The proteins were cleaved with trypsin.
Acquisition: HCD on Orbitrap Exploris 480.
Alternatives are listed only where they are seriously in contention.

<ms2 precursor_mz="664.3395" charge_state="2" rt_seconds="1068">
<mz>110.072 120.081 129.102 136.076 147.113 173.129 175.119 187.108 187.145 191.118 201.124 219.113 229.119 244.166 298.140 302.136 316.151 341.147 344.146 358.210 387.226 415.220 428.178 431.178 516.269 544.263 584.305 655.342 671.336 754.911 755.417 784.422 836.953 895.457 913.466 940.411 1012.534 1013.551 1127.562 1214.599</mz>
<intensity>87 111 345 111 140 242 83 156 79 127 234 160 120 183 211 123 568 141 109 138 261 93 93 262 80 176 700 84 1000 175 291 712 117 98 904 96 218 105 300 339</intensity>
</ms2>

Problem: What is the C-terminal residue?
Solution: Lysine (K)

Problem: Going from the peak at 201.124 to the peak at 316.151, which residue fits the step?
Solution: Difference 115.027, in line with aspartate (D) (residue mass 115.027).

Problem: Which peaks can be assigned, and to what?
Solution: y(1)-H2O+ 129.102; y(1)+ 147.113; a(2)+ 173.129; b(2)+ 201.124; internal VE 229.119; y(2)+ 244.166; b(3)-H2O+ 298.140; internal SDV 302.136; b(3)+ 316.151; internal PEN 341.147; internal DVE 344.146; y(3)+ 358.210; a(4)+ 387.226; b(4)+ 415.220; internal SPEN 428.178; internal SDVE 431.178; a(5)+ 516.269; b(5)+ 544.263; y(5)+ 584.305; p-H2O++ 655.342; y(6)+ 671.336; y(7)+ 784.422; y(8)-H2O+ 895.457; y(8)+ 913.466; y(9)+ 1012.534; y(10)+ 1127.562; y(11)+ 1214.599

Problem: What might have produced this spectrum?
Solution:
1. ISDVEISPENPK | 99%

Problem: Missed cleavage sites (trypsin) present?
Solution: No, none.

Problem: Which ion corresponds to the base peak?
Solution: The peak at m/z 671.336 is y(6)+: the last 6 residues (SPENPK), charge 1+.